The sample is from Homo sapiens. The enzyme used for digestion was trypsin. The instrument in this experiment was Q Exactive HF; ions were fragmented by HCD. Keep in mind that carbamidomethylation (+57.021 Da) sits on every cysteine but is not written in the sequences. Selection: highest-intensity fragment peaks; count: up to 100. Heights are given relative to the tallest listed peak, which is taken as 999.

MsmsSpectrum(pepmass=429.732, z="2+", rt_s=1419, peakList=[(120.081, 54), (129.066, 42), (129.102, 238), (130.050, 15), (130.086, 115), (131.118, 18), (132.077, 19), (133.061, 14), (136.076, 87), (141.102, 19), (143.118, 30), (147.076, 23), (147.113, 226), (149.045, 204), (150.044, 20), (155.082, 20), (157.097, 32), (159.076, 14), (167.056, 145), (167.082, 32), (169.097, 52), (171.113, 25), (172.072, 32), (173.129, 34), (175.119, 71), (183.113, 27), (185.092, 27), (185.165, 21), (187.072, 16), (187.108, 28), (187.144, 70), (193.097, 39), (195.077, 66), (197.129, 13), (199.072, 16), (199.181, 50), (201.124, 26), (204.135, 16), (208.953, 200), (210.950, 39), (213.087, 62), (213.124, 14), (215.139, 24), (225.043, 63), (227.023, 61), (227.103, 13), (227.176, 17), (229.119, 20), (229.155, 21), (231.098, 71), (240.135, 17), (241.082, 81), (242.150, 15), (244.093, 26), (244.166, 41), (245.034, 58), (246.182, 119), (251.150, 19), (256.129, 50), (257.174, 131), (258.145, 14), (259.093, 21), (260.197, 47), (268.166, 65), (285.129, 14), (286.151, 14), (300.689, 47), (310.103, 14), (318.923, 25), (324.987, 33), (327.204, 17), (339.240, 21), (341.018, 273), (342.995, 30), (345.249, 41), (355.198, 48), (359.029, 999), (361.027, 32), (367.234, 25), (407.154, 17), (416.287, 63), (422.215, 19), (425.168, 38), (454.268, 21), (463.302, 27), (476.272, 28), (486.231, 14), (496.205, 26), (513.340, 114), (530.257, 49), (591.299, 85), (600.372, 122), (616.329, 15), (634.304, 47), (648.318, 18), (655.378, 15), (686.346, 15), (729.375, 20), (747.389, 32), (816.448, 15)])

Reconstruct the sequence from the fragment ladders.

With a charge of 2+, the precursor at m/z 429.732 amounts to 857.449 Da as a neutral molecule.

The y-ion series, read from the C-terminus, with a start of 19.018 (water plus a proton):
y1 147.113: +128.095 = K
y2 246.182: +99.069 = V
y3 345.249: +99.067 = V
y4 416.287: +71.038 = A
y5 513.340: +97.053 = P
y6 600.372: +87.032 = S
Delta (MH+ - last y): 258.08 = a mass that would fit E + E

From these steps alone: [gap 258.08]SPAVVK.

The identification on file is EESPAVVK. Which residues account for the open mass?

EE accounts for the 258.08 gap (calc. 258.085).
The whole peptide comes to 857.449 Da, against 857.449 measured.

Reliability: 99%
What each peak is:
  129.102 y1-H2O+
  147.113 y1+
  257.174 y5++
  600.372 y6+
  246.182 y2+
  130.086 y1-NH3+
  513.340 y5+
  241.082 b2-H2O+
  231.098 a2+
  268.166 PAV internal
  416.287 y4+
  256.129 SPA internal
  355.198 SPAV internal
  300.689 y6++
  345.249 y3+
  425.168 b4-H2O+
  496.205 b5-H2O+
  367.234 PAVV internal
  259.093 b2+
  229.155 y2-NH3+